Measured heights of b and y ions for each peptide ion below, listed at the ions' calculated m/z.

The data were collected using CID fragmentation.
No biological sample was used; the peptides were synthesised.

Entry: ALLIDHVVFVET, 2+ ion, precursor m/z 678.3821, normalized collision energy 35
249.108	110	y2
298.213	30	b3
348.177	60	y3
411.297	10	b4
495.245	250	y4
504.797	50	b9++
526.324	30	b5
554.332	280	b10++
586.322	40	y10++
594.313	30	y5
618.853	999	b11++
642.864	60	y11++
663.382	20	b6
762.451	40	b7
861.519	589	b8
945.468	30	y8
1008.588	290	b9
1058.552	40	y9
1107.656	589	b10
1171.636	10	y10
1236.699	30	b11

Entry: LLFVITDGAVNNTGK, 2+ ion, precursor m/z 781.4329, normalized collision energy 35
227.175	20	b2
305.182	50	y3
374.244	180	b3
419.225	90	y4
473.312	350	b4
533.268	559	y5
545.280	20	y11++
586.396	330	b5
594.815	20	y12++
632.336	410	y6
668.349	230	y13++
687.444	160	b6
703.373	180	y7
724.891	20	y14++
760.395	559	y8
802.471	180	b7
859.492	100	b8
875.422	440	y9
930.529	290	b9
976.469	999	y10
1029.598	380	b10
1089.553	659	y11
1143.641	100	b11
1188.622	180	y12
1257.684	80	b12
1335.690	100	y13
1358.731	120	b13
1415.753	20	b14

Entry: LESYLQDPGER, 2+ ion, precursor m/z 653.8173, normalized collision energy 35
243.134	120	b2
304.162	20	y2
330.166	50	b3
361.183	30	y3
407.706	40	y7++
458.236	999	y4
489.238	30	y8++
493.229	70	b4
532.754	140	y9++
573.263	410	y5
597.275	80	y10++
606.313	160	b5
701.321	519	y6
734.372	130	b6
814.405	360	y7
849.399	579	b7
946.452	20	b8
977.469	120	y8
1003.473	10	b9
1064.501	410	y9
1132.516	60	b10

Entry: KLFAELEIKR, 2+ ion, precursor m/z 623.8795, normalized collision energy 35
242.186	80	b2
303.214	50	y2
389.255	70	b3
394.237	20	y6++
416.298	180	y3
429.756	50	y7++
460.292	90	b4
503.290	539	y8++
536.824	20	b9++
545.341	240	y4
559.832	899	y9++
589.334	140	b5
658.425	350	y5
702.419	100	b6
787.467	350	y6
831.461	130	b7
858.504	559	y7
944.545	160	b8
1005.573	999	y8
1072.640	190	b9
1118.657	460	y9

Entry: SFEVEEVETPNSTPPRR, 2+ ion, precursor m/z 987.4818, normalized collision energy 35
331.220	71	y2
364.150	119	b3
428.273	24	y3
462.754	24	y8++
463.219	48	b4
513.278	166	y9++
525.326	309	y4
577.799	119	y10++
592.261	95	b5
626.373	95	y5
627.333	380	y11++
691.855	428	y12++
713.405	95	y6
721.304	95	b6
756.376	119	y13++
805.910	690	y14++
820.372	238	b7
827.448	48	y7
870.432	214	y15++
900.426	214	b16++
924.501	619	y8
943.966	999	y16++
949.415	190	b8
1025.549	428	y9
1050.463	143	b9
1147.515	24	b10
1154.591	95	y10
1253.660	71	y11
1261.558	48	b11
1348.590	48	b12
1382.702	48	y12
1449.638	71	b13
1799.845	190	b16

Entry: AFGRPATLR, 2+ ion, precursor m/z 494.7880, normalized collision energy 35
175.119	200	y1
219.113	110	b2
276.134	30	b3
279.174	30	y5++
288.203	30	y2
351.190	20	b7++
357.224	30	y6++
385.735	100	y7++
389.251	50	y3
407.732	20	b8++
432.235	290	b4
459.269	90	y8++
460.288	40	y4
529.288	20	b5
557.341	999	y5
600.325	40	b6
701.373	110	b7
770.463	200	y7
814.457	380	b8

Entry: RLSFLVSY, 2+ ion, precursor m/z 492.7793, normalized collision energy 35
182.081	270	y1
269.113	779	y2
270.192	70	b2
358.726	30	b6++
368.182	100	y3
402.242	140	b7++
481.266	10	y4
504.293	20	b4
617.377	140	b5
716.445	999	b6
803.477	410	b7

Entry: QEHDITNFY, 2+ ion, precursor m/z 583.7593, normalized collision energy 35
182.081	140	y1
329.150	539	y2
395.167	10	b3
419.688	100	b7++
443.193	90	y3
493.222	999	b8++
510.194	30	b4
544.240	240	y4
623.278	230	b5
657.324	20	y5
724.326	170	b6
838.369	559	b7
909.410	10	y7
985.437	310	b8